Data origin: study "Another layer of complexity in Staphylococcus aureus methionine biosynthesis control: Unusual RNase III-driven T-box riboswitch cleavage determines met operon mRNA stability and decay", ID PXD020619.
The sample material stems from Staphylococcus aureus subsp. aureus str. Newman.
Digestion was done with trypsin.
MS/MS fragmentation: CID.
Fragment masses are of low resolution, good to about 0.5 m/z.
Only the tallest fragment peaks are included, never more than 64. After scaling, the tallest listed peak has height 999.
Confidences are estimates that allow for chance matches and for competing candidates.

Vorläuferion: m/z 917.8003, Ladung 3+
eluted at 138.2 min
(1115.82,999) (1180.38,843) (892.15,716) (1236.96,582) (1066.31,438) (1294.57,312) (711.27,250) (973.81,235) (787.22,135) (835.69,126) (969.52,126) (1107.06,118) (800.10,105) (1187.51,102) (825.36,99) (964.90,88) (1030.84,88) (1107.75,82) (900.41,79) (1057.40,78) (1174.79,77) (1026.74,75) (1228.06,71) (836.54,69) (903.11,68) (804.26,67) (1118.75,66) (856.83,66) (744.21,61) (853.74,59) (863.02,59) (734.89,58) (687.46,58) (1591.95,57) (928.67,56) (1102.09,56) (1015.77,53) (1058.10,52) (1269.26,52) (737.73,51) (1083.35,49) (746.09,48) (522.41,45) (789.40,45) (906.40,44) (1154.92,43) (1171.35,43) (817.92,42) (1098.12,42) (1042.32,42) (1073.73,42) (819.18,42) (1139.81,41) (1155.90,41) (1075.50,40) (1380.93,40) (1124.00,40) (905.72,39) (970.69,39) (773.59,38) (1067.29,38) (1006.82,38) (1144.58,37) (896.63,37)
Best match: TIIDKLEDEREQQAIYNAVELNF, probability 99%
Elemental formula: C121H191N31O42 | Monoisotopic mass: 2750.3763 Da | Explained intensity: 65% | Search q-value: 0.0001 | Protein: Uncharacterized protein SAV1409 (SAV1409, Q99U78) | Taxon: Staphylococcus aureus | Order not fixed by the main ion series: T1-I2, I3-D8, E9-Q13, N22-F23
Peak identities: {"y4": 522.41, "b18³⁺": 711.27, "b20³⁺": 787.22, "y7-NH3": 789.40, "b13²⁺": 800.10, "b14²⁺": 835.69, "b15²⁺": 892.15, "b8": 928.67, "b16-H2O²⁺ or b16-NH3²⁺": 964.90, "y8": 969.52, "y8 iso1": 970.69, "b16²⁺": 973.81, "b17²⁺": 1030.84, "b18²⁺": 1066.31, "b19-NH3²⁺ or b19-H2O²⁺": 1107.06, "b19²⁺": 1115.82, "b20²⁺": 1180.38, "b21²⁺": 1236.96, "y21²⁺": 1269.26}